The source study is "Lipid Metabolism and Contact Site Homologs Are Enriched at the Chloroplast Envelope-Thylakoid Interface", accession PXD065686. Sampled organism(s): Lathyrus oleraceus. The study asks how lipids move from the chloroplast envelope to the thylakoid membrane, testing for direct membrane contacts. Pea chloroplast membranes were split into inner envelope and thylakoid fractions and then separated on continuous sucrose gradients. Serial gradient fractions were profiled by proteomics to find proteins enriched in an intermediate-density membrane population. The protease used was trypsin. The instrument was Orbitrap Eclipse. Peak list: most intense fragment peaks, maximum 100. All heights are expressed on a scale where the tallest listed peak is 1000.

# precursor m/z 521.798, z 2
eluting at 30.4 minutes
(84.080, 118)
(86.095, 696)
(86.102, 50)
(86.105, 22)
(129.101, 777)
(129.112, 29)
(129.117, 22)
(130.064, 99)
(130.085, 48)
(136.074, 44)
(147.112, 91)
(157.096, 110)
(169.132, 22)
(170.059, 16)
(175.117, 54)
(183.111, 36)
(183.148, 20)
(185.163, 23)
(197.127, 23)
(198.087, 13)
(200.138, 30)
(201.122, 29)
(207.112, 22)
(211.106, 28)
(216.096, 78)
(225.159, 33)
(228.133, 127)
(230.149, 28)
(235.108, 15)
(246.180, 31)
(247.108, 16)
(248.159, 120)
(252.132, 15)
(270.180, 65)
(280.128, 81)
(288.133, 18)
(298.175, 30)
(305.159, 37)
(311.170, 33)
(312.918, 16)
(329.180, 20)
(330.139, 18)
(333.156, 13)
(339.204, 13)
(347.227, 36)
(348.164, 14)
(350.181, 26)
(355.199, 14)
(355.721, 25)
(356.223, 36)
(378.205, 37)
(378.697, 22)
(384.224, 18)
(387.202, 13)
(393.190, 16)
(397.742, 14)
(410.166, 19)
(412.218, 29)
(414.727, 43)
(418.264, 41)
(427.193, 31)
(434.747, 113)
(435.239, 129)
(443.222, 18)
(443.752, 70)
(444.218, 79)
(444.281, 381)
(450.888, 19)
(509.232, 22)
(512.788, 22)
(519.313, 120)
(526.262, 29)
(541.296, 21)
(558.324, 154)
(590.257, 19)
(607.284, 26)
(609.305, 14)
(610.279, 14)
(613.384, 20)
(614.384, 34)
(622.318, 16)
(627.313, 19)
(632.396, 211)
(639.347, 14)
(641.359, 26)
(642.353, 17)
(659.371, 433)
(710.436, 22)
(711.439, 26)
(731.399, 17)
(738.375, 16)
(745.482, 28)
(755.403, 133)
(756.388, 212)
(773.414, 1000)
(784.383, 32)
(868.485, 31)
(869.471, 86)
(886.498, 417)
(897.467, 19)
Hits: {"GVINTNPVTK": "99%"}
Mods: none
Chemical formula: C45H79N13O15
Calculated monoisotopic mass: 1041.5819 Da
Explained intensity: 77%
Backbone bonds with an ion: 8 of 9
Assigned peaks: y1+ 147.112, y2+ 248.159, y3+ 347.227, y4+ 444.281, y5+ 558.324, y6+ 659.371, y7+ 773.414, y8+ 886.498, y8++ 443.752, b2+ 157.096, b3+ 270.180, b4+ 384.224, y1-NH3+ 130.085, y2-H2O+ 230.149, y5-NH3+ 541.296, y6-H2O+ 641.359, y7-H2O+ 755.403, y7-NH3+ 756.388, y7-H2O++ 378.205, y7-NH3++ 378.697, y8-H2O+ 868.485, y8-NH3+ 869.471, y8-H2O++ 434.747, y8-NH3++ 435.239, a2+ 129.101, parent-H2O++ 512.788, internal PV-CO 169.132, internal VT-H2O 183.111, internal PV 197.127, internal NT-H2O 198.087, internal IN-CO 200.138, internal VT 201.122, internal NT 216.096, internal IN 228.133, internal PVT 298.175, internal NPV 311.170, internal INT 329.180, internal NTN 330.139, internal TNPV 412.218, internal NTNP 427.193, internal INTN 443.222, immonium K-NH3 84.080, immonium L/I 86.095